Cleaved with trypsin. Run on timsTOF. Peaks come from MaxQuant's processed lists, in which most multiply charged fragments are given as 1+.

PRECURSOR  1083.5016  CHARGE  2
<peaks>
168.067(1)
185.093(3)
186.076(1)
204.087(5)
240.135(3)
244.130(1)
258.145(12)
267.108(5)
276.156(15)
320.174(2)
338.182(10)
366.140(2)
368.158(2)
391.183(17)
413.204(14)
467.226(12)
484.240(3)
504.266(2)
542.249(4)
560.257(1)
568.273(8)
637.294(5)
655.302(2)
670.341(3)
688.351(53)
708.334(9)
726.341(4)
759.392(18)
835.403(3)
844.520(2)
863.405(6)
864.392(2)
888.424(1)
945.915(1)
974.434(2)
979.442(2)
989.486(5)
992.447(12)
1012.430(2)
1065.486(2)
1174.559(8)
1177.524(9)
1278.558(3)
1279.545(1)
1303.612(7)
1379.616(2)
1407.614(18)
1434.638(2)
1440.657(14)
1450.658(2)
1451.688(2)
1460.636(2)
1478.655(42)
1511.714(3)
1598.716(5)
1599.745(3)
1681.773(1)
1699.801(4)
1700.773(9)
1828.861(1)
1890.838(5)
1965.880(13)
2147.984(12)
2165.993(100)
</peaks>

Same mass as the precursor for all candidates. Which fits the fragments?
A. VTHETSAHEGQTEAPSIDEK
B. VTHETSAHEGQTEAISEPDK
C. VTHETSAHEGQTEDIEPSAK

Answer A: VTHETSAHEGQTEAPSIDEK. The counts of b and y ions that match are 27 for A, 22 for B and 20 for C.

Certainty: 99%
Peak annotations: 185.093 int PS, 258.145 y2-H2O, 267.108 int HE, 276.156 y2, 320.174 b3-H2O, 338.182 b3, 368.158 int THE, 391.183 y3, 413.204 int PSID, 467.226 b4, 504.266 y4, 542.249 int PSIDE, 568.273 b5, 637.294 b6-H2O, 655.302 b6, 670.341 y6-H2O, 688.351 y6, 708.334 b7-H2O, 726.341 b7, 759.392 y7, 835.403 a8, 863.405 b8, 888.424 y8, 945.915 b18++, 974.434 b9-H2O, 989.486 y9, 992.447 b9, 1174.559 y11, 1177.524 b11, 1278.558 b12, 1303.612 y12, 1379.616 a13, 1407.614 b13, 1440.657 y13, 1450.658 a14, 1460.636 b14-H2O, 1478.655 b14, 1511.714 y14, 1598.716 y15, 1681.773 y16-H2O, 1699.801 y16, 1890.838 b18, 1965.880 y18, 2165.993 p